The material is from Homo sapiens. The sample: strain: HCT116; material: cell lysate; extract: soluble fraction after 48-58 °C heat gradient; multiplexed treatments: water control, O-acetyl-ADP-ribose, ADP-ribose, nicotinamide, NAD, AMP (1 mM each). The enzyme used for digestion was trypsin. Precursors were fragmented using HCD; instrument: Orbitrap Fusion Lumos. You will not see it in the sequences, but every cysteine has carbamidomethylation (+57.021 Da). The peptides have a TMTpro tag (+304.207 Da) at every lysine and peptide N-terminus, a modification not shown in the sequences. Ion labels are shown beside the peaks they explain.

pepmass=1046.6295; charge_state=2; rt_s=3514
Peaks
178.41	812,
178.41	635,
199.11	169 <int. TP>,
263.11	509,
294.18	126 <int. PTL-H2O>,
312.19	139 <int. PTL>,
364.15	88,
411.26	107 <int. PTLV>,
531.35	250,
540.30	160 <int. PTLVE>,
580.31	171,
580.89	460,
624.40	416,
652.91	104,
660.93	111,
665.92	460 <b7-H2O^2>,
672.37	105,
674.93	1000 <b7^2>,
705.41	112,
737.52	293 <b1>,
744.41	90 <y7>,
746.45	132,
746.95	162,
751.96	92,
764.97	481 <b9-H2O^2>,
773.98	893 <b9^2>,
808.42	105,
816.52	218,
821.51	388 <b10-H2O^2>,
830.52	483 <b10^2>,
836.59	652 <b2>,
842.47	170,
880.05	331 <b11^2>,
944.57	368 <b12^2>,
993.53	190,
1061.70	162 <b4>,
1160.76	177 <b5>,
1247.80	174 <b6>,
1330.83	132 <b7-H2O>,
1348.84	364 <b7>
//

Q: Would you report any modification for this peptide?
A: No, none to report.

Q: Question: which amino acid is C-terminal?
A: Serine [S].

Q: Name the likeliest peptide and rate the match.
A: KVPQVSTPTLVEVS
Certainty: confident
Lower-ranked matches: none in contention